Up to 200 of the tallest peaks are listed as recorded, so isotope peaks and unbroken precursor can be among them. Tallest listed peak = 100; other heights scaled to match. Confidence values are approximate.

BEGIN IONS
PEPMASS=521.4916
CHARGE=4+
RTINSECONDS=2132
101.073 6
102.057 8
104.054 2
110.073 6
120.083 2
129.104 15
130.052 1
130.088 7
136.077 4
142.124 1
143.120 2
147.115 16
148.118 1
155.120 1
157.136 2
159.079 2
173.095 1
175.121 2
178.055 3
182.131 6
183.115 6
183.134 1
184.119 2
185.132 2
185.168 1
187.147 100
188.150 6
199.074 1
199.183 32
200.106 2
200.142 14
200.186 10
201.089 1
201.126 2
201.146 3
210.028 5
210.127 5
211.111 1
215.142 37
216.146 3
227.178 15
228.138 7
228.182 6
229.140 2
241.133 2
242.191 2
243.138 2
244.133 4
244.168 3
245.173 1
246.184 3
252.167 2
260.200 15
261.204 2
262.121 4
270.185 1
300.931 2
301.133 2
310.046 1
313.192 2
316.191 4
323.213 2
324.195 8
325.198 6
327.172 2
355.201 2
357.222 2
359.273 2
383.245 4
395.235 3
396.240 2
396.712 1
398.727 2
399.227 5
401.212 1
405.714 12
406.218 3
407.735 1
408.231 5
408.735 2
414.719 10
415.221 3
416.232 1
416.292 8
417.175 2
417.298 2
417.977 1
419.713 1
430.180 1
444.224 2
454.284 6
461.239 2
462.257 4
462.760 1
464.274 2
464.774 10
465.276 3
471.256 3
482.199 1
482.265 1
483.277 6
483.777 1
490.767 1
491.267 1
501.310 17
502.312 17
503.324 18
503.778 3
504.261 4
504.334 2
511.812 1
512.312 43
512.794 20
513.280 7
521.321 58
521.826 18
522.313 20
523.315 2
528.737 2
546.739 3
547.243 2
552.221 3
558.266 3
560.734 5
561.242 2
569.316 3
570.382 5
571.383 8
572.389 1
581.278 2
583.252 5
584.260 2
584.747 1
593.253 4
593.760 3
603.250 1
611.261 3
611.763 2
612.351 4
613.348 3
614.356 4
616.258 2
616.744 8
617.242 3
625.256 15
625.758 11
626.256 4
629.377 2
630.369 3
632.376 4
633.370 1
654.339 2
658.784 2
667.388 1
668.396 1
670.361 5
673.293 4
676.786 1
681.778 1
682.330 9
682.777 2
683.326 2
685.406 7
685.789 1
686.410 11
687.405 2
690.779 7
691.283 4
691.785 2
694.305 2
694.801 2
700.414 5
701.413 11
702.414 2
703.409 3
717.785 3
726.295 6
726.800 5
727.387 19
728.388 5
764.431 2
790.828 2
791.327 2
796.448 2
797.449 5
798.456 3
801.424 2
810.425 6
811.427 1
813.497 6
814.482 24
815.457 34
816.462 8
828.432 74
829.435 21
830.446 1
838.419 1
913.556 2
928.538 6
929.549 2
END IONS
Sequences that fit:
1. TREGNDM(ox)YHEMAESGVLK - secure, 98%
Modifications: oxidation on M7
Elemental formula: C85H135N25O32S2
Calculated monoisotopic mass: 2081.9146 Da
Bond coverage: 12 of 17
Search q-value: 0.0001
Measured neutral mass: 2081.937 Da
Order taken from the database: T1-G4, M7-H9
What each peak is: 147.115 (y1), 260.200 (y2), 359.273 (y3), 416.292 (y4), 503.324 (y5), 252.167 (y5++), 632.376 (y6), 703.409 (y7), 444.224 (b4), 558.266 (b5), 673.293 (b6), 560.734 (b9++), 625.256 (b10++), 417.175 (b10+++), 690.779 (b11++), 726.295 (b12++), 129.104 (y1-H2O), 130.088 (y1-NH3), 242.191 (y2-H2O), 614.356 (y6-H2O), 241.133 (b2-NH3), 552.221 (b9-NH3++), 616.258 (b10-H2O++), 616.744 (b10-NH3++), 681.778 (b11-H2O++), 717.785 (b12-NH3++), 416.232 (a4), 102.057 (immonium E), 104.054 (immonium M), 110.073 (immonium H), 136.077 (immonium Y), 148.118 (y1 M+1), 261.204 (y2 M+1), 417.298 (y4 M+1), 617.242 (b10-NH3++ M+1), 625.758 (b10++ M+1), 626.256 (b10++ M+2), 691.283 (b11++ M+1), 691.785 (b11++ M+2), 726.800 (b12++ M+1)

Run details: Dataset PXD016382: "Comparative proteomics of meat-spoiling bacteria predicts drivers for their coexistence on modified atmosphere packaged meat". Proteins were digested with trypsin. Note that the data were acquired on Q Exactive HF-X with HCD fragmentation.